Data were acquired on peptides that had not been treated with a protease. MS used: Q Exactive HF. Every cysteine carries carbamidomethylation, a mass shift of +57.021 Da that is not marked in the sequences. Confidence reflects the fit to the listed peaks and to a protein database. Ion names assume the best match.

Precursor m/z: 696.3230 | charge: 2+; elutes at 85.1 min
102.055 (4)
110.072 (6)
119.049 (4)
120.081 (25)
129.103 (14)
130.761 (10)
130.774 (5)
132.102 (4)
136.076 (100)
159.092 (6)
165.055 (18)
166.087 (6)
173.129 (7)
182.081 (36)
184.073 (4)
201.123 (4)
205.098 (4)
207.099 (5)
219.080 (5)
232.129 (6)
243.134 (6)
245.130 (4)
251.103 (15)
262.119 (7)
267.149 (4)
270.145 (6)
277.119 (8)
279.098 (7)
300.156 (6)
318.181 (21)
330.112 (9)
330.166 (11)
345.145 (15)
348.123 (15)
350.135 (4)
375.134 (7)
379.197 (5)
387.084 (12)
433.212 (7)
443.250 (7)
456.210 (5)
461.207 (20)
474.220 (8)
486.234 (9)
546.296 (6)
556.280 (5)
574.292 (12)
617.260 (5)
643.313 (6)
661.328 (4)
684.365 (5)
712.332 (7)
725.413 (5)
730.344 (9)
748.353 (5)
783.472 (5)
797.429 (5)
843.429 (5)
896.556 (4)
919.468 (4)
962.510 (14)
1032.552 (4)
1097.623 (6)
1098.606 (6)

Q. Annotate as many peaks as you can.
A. 182.081 (y1), 345.145 (y2), 219.080 (b2), 348.123 (b3), 461.207 (b4), 574.292 (b5), 661.328 (b6), 748.353 (b7), 330.112 (b3-H2O), 556.280 (b5-H2O), 643.313 (b6-H2O), 730.344 (b7-H2O), 843.429 (b8-H2O), 433.212 (a4), 546.296 (a5), 173.129 (int. IS-CO), 201.123 (int. IS), 243.134 (int. EL), 251.103 (int. DY-CO), 279.098 (int. DY), 300.156 (int. IAD), 330.166 (int. SEL), 350.135 (int. ADY), 443.250 (int. SELI), 102.055 (immonium E), 136.076 (immonium Y)

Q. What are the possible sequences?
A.
1. MSELISSIADYY | firm, 99%

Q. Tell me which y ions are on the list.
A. y1 and y2.

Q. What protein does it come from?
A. Probable methyltransferase-like protein 25 (METTL25, Q8N6Q8), residues 162 to 173.